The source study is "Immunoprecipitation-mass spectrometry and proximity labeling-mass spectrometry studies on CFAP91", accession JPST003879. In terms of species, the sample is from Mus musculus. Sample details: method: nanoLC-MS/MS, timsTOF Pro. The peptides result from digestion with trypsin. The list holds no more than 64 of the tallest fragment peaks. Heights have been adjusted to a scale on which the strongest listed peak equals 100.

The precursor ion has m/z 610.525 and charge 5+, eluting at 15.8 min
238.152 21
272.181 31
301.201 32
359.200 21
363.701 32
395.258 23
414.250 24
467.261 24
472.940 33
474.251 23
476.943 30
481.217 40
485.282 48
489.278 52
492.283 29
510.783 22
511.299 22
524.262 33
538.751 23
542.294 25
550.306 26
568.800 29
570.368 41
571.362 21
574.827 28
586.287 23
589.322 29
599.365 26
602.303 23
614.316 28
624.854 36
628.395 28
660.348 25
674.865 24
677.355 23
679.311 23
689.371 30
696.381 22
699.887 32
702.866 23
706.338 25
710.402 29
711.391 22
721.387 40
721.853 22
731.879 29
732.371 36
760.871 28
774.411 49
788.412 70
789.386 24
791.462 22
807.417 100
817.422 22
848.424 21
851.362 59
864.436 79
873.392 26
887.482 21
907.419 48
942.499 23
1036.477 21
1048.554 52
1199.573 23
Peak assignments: nothing assigned
Candidates, best first: none found
Neutral mass: 3047.589 Da